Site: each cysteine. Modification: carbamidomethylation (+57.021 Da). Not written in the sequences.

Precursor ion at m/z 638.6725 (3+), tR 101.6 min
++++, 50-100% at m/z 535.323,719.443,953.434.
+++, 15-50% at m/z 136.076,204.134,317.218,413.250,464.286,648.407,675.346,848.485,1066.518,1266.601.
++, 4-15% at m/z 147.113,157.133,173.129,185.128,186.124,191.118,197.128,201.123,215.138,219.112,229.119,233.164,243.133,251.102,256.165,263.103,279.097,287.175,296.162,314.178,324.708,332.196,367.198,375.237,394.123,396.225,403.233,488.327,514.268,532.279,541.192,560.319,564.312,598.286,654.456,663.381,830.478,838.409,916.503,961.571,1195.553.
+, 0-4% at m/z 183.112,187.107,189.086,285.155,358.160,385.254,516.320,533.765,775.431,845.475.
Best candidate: KGQVFDYDLEALAFIGK (prob. 0.99)
Molecular formula: C90H136N20O26
Calculated mass: 1912.9935 Da
Share of listed intensity explained: 89%
Protein match: 2-isopropylmalate synthase (leuA, Q8X9Z8)
Protein positions: 367-383
Species: Escherichia coli
Measured neutral mass: 1912.996 Da
Peak labels:
  147.113 y1
  204.134 y2
  317.218 y3
  464.286 y4
  535.323 y5
  648.407 y6
  324.708 y6²⁺
  719.443 y7
  848.485 y8
  961.571 y9
  186.124 b2
  314.178 b3
  413.250 b4
  560.319 b5
  675.346 b6
  838.409 b7
  953.434 b8
  1066.518 b9
  533.765 b9²⁺
  1195.553 b10
  598.286 b10²⁺
  1266.601 b11
  187.107 y2-NH3
  830.478 y8-H2O
  396.225 b4-NH3
  385.254 a4
  157.133 internal AL-CO
  185.128 internal AL
  191.118 internal AF-CO
  201.123 internal DL-CO
  215.138 internal LE-CO
  219.112 internal AF
  229.119 internal DL
  243.133 internal LE
  251.102 internal DY-CO
  256.165 internal ALA
  263.103 internal FD
  279.097 internal DY
  285.155 internal GQV
  332.196 internal LAF
  358.160 internal DLE
  394.123 internal DYD
  403.233 internal ALAF
  541.192 internal FDYD
  136.076 imm(Y)

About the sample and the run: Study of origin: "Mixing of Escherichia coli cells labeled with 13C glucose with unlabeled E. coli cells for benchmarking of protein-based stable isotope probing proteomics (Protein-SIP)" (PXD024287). Taxonomy: Escherichia coli. The protein sample was treated with trypsin for digestion. Instrument used: Q Exactive Plus. Fragmentation used: HCD.